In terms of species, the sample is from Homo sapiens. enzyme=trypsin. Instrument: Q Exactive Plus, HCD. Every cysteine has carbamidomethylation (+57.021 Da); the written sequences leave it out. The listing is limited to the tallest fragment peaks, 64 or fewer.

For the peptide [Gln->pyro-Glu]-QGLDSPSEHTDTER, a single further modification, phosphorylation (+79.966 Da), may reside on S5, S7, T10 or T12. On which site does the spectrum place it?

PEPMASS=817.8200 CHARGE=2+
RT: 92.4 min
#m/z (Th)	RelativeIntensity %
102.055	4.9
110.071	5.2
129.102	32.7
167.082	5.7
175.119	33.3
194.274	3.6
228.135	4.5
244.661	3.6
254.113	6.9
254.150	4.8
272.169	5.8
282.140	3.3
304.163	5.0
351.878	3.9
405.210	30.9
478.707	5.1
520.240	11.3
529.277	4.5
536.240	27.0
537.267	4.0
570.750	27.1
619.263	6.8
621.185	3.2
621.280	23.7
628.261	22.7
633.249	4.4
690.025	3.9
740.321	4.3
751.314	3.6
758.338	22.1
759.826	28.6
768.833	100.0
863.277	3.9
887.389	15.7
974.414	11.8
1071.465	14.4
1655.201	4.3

Modification site S5, peptide [Gln->pyro-Glu]-QGLDS[Phospho]PSEHTDTER. The observation of y9++ at 536.240, y8 at 974.414 and y9 at 1071.465 is consistent with S5 and inconsistent with S7. Evidence: y9++ at 536.240, y5 at 621.280 and y6 at 758.338. Fits S5. Does not fit T10. The ions y3 at 405.210, y9++ at 536.240 and y5 at 621.280 fit S5 and not T12.

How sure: near certain
Peak annotations: y1 = 175.119, y2 = 304.163, y3 = 405.210, y4 = 520.240, y5 = 621.280, y6 = 758.338, y7 = 887.389, y8 = 974.414, y9 = 1071.465, y9++ = 536.240, b3 = 282.140, y6-H2O = 740.321, y8-H2O++ = 478.707, y10-H3PO4++ = 570.750, y11-H3PO4++ = 628.261, a3 = 254.150, precursor-H3PO4++ = 768.833, E immonium = 102.055, H immonium = 110.071